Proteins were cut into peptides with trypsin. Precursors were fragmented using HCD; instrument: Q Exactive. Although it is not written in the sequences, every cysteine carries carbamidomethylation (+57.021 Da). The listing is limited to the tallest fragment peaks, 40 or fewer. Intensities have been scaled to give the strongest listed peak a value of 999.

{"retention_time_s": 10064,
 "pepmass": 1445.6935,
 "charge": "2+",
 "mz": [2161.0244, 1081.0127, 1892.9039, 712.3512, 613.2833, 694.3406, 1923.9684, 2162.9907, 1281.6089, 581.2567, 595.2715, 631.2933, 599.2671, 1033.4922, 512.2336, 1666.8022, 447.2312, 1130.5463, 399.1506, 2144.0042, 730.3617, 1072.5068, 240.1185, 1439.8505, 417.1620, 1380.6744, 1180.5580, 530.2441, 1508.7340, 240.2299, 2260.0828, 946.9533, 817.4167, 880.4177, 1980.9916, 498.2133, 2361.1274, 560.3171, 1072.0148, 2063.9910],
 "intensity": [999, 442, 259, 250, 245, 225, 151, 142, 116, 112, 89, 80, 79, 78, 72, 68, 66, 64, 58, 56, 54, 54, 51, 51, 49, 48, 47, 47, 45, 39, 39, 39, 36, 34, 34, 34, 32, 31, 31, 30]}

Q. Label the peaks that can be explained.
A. 2161.02 y20; 1081.01 y20^2; 1892.90 y17; 712.35 b7-H2O; 613.28 b6-H2O; 631.29 b6; 1033.49 y9; 512.23 b5-H2O; 1666.80 y15; 447.23 y4; 1130.55 y21^2; 399.15 b4-H2O; 2144.00 y20-NH3; 730.36 b7; 1072.51 y20-NH3^2; 417.16 b4; 1380.67 y12; 1180.56 y10; 530.24 b5; 1508.73 y13; 2260.08 y21; 946.95 y17^2; 817.42 y7; 2361.13 y22; 560.32 y5; 1072.01 y20-H2O^2

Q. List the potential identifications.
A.
#1 DAETLTVPGNPEGTQVTFSEQEINTGR [99%]